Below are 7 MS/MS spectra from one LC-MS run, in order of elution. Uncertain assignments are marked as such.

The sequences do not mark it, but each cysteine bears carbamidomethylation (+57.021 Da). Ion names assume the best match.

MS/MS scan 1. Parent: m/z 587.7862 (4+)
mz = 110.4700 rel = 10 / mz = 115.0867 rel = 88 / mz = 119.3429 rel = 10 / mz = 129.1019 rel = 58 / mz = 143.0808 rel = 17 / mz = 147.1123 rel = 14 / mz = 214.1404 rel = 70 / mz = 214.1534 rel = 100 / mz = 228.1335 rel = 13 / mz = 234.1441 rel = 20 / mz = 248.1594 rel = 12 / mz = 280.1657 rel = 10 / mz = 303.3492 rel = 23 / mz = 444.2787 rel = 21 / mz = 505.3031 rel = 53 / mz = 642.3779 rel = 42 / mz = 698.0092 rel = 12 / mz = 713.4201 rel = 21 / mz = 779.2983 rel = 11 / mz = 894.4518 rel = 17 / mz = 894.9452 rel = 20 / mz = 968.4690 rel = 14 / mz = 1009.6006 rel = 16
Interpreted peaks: y1 147.1123; y2 234.1441; y4 444.2787; y6 642.3779; y7 713.4201; y10 1009.6006; y10++ 505.3031; y16++ 894.4518; b2 143.0808; y1-H2O 129.1019; a2 115.0867
Candidate peptides:
  AAN[+0.9840]GVM[+15.9949]YTDHFDPAKAPTPLSK - 90%
Bond coverage: 8 of 21 | Neutral mass: 2347.116 Da | Order not shown by the fragments: N3-M6, Y7-D12, P13-K15, P17-T18, P19-L20

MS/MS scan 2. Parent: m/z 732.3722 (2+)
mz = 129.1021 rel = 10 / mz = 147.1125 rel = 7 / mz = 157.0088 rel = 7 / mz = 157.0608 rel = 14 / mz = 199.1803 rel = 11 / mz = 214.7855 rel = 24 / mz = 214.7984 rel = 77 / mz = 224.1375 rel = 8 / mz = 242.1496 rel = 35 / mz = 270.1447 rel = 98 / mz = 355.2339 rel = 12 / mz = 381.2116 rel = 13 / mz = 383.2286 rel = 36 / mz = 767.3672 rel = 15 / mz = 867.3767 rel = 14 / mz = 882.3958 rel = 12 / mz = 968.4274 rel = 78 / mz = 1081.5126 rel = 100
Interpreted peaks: y1 147.1125; y3 381.2116; y7 867.3767; y8 968.4274; y9 1081.5126; b2 157.0608; b3 270.1447; b4 383.2286; y1-H2O 129.1021; a3 242.1496; a4 355.2339
Candidate peptides:
  [+42.0106]-GGLILTNNEEYAK - 85%
Bond coverage: 7 of 12 | Neutral mass: 1462.730 Da | Order not shown by the fragments: G1-G2, N7-E10, Y11-A12

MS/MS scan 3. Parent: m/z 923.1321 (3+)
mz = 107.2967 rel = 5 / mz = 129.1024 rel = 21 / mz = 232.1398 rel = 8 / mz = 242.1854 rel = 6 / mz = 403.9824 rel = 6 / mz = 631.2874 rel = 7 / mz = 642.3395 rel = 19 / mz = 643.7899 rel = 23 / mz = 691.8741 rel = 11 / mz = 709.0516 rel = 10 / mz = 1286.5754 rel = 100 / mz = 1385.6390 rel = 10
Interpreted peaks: y2 232.1398; y12 1286.5754; y12++ 643.7899; y13 1385.6390; b2 242.1854; b11++ 642.3395; b12++ 691.8741
Candidate peptides:
  IKN[+0.9840]GKIENWQAVVPSTWNAGPEDGR - 50%
  IKNGKIEN[+0.9840]WQAVVPSTWNAGPEDGR - 10%
Neutral mass: 2766.374 Da

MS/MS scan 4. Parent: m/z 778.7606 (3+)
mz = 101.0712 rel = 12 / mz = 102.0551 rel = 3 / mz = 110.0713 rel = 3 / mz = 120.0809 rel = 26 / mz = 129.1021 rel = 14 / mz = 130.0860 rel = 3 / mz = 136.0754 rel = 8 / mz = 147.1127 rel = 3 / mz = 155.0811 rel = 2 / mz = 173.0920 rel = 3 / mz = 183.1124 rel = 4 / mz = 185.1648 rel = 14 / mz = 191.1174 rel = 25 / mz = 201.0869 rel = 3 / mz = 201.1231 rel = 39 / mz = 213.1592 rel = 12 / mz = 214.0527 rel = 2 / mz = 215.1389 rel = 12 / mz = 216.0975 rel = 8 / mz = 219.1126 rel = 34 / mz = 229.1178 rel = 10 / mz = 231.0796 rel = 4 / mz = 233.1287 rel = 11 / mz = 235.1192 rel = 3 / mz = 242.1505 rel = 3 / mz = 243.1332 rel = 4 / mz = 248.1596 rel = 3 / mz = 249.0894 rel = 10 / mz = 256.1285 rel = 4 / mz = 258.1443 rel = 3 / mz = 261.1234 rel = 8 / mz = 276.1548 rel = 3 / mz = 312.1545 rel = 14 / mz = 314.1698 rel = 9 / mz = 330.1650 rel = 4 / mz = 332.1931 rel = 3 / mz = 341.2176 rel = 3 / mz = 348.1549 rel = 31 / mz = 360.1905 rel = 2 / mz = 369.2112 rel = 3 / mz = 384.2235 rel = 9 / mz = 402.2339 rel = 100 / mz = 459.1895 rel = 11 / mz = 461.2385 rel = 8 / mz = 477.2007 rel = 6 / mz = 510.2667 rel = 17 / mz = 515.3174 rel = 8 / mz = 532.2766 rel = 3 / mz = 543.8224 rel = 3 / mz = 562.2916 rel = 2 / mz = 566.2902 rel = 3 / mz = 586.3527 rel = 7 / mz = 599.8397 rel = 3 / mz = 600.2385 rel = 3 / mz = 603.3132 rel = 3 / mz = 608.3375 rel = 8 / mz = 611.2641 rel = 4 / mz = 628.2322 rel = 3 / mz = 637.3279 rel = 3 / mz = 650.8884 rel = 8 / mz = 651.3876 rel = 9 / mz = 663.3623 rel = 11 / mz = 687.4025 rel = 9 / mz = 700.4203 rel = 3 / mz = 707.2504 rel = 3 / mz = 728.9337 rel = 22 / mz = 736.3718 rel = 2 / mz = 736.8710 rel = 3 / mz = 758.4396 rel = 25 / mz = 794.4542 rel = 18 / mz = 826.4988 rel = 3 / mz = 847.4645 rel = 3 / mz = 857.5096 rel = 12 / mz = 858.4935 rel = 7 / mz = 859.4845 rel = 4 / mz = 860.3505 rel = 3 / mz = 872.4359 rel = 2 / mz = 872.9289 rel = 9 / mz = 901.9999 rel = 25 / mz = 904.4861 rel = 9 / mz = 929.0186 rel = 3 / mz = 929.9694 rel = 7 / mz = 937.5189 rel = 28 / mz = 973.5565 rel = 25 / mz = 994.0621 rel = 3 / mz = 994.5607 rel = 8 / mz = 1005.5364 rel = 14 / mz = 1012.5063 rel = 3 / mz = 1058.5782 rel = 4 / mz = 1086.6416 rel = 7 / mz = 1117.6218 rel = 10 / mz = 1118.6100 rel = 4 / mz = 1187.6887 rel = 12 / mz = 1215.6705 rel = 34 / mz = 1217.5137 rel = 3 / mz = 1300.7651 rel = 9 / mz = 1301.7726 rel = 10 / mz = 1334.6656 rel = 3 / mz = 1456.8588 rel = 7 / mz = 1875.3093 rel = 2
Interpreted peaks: none
Candidate peptides: not identified
Neutral mass: 2333.260 Da

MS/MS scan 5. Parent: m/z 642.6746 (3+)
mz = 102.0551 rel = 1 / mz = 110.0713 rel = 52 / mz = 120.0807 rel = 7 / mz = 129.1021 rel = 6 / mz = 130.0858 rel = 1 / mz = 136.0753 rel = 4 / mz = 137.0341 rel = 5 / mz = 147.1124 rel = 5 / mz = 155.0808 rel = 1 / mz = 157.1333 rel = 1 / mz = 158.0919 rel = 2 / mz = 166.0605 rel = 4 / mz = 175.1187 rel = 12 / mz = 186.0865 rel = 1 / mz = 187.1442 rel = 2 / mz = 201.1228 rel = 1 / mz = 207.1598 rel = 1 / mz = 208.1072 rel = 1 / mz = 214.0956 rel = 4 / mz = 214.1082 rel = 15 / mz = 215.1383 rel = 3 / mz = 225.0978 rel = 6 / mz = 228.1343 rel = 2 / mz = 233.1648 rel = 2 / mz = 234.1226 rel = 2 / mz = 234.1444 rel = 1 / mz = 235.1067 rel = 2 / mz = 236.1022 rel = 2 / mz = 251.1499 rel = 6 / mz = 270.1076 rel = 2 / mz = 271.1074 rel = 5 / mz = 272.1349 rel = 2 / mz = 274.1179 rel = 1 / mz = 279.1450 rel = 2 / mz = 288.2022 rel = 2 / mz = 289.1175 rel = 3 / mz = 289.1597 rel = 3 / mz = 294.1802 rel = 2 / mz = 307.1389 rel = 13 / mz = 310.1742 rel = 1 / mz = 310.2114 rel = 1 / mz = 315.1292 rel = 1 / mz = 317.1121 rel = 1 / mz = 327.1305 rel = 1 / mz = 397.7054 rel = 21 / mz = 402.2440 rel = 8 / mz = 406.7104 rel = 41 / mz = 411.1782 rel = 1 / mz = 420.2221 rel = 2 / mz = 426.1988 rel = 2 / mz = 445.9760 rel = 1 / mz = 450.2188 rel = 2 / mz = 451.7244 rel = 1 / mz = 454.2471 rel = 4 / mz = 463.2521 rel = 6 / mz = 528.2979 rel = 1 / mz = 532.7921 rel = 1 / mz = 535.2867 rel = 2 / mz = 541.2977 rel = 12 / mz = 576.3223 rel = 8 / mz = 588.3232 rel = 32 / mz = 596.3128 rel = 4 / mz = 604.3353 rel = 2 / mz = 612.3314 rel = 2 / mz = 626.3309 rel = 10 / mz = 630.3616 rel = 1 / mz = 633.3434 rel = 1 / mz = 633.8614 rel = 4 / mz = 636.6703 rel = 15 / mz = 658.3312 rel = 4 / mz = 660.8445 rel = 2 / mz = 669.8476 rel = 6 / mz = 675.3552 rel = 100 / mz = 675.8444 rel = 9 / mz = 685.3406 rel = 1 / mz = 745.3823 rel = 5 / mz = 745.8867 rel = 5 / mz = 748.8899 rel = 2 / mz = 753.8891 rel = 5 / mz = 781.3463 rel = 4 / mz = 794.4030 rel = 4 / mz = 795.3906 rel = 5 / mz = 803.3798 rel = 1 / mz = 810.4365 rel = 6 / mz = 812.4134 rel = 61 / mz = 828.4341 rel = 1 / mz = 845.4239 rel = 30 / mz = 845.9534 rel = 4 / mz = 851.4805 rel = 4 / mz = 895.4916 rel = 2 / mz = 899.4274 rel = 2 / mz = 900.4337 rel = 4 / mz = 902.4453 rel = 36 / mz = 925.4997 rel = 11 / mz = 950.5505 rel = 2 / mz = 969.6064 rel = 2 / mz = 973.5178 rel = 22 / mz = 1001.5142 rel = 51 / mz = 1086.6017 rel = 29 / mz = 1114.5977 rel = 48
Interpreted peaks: none
Candidate peptides: no reliable match
Neutral mass: 1925.002 Da

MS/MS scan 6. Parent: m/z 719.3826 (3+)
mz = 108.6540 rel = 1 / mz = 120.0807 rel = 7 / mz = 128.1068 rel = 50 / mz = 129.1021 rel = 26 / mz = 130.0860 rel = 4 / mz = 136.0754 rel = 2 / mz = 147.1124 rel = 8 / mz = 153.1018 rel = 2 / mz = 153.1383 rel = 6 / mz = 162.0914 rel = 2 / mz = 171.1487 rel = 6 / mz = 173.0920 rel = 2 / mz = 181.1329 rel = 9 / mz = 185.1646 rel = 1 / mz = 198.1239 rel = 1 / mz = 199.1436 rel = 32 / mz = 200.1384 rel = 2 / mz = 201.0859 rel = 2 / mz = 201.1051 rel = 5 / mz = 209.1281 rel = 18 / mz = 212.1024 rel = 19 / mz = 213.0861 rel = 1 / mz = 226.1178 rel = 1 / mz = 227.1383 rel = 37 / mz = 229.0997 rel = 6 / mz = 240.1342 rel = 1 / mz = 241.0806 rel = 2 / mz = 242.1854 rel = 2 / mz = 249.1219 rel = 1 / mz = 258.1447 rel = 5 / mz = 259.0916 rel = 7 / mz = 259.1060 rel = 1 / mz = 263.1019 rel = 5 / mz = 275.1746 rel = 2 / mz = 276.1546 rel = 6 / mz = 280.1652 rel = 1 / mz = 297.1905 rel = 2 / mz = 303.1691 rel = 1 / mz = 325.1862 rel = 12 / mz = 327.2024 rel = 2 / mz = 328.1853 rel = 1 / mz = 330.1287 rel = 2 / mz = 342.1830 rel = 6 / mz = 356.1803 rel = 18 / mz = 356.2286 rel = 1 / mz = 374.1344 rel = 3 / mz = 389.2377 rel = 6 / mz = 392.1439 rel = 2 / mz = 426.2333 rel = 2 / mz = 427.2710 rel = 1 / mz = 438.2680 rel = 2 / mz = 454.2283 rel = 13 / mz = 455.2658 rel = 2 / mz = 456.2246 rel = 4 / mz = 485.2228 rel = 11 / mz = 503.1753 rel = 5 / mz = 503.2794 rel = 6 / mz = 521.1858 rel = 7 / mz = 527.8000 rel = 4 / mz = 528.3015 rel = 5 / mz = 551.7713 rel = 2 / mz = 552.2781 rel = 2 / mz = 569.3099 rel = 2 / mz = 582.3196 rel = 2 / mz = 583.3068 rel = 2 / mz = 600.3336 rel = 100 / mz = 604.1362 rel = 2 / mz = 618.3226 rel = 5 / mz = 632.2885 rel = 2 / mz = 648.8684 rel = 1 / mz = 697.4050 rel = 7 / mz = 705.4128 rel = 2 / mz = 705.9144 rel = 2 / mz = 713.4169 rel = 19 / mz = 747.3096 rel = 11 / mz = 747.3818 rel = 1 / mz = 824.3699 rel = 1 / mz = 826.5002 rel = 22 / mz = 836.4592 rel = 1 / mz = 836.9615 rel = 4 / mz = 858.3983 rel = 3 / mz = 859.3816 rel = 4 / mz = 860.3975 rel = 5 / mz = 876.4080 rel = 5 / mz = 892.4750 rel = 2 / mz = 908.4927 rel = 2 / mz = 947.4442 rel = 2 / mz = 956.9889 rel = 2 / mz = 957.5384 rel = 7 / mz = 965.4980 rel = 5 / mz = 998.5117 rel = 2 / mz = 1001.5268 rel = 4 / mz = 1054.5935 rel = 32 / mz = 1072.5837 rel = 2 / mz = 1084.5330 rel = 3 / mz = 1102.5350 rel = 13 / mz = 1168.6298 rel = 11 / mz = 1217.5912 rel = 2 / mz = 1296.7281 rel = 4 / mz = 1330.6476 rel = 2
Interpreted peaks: y1 147.1124; y2 276.1546; y3 389.2377; y4 503.2794; y5 600.3336; y6 713.4169; y7 826.5002; y8 957.5384; y9 1054.5935; y9++ 527.8000; y10 1168.6298; y11 1296.7281; y11++ 648.8684; y12++ 705.4128; y14++ 836.4592; y16++ 965.4980; b2 227.1383; b3 356.1803; b4 485.2228; b5 632.2885; b6 747.3096; b7 860.3975; b9 1102.5350; b9++ 551.7713; y1-H2O 129.1021; y1-NH3 130.0860; y2-H2O 258.1447; y5-H2O 582.3196; y5-NH3 583.3068; y16-NH3++ 956.9889; b2-H2O 209.1281; b9-H2O 1084.5330; a1 128.1068; a2 199.1436; a3 328.1853; internal-AE-CO 173.0920; internal-AE 201.0859; internal-PM-CO 201.1051; internal-NP 212.1024; internal-PM 229.0997; internal-EE-H2O 241.0806; internal-IK 242.1854; internal-EE 259.0916; internal-FD 263.1019; internal-IPN 325.1862; internal-AEE 330.1287; internal-PML 342.1830; internal-IKN 356.2286; internal-EFD-H2O 374.1344; internal-EFD 392.1439; internal-LIPN 438.2680; internal-PNIE 454.2283; internal-PMLI 455.2658; internal-NPML 456.2246; internal-EEFD 521.1858; imm(F) 120.0807; y9++ isotope 528.3015; b9++ isotope 552.2781; y12++ isotope 705.9144
Candidate peptides:
  [+42.0106]-LAEEFDIKNPMLIPNIEK - 85%
Bond coverage: 16 of 17 | Neutral mass: 2155.126 Da | Order not shown by the fragments: L1-A2

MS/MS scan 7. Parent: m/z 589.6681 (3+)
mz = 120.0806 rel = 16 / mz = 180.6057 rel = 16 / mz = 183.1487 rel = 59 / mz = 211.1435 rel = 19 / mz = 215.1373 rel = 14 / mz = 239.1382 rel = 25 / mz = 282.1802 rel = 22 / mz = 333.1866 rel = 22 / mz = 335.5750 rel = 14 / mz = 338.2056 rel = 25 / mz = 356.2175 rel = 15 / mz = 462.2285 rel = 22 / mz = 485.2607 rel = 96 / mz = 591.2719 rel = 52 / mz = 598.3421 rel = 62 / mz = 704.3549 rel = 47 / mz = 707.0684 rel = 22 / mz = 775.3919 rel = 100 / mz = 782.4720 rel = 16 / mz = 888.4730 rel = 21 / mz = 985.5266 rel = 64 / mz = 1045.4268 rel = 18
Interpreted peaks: y3 333.1866; y4 462.2285; y5 591.2719; y6 704.3549; y7 775.3919; y8 888.4730; y9 985.5266; b3 356.2175; b4 485.2607; b5 598.3421; b2-H2O 239.1382; b3-H2O 338.2056; internal-PI-CO 183.1487; internal-PI 211.1435; internal-IAP 282.1802
Candidate peptides:
  [+42.0106]-LTVELIAPIALEEGTR - 90%
Bond coverage: 10 of 15 | Neutral mass: 1765.982 Da | Order not shown by the fragments: L1-V3, I6-A7, G14-R16

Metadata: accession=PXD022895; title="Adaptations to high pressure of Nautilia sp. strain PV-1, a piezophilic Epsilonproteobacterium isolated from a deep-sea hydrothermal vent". The analysed material came from Nautilia sp. PV-1. The study examines how hydrostatic pressure affects protein expression in a piezophilic, thermophilic, chemolithoautotrophic deep-sea vent bacterium. Cells were grown in a high-pressure continuous culture at high pressure (20 MPa) and low pressure, and in low-pressure batch culture, and compared by label-free spectral-counting proteomics with two biological and two technical replicates. Conditions of this sample: strain: PV-1; material: cells; genome: NZ_CP026530. Digestion: trypsin. These spectra were measured on Q Exactive HF.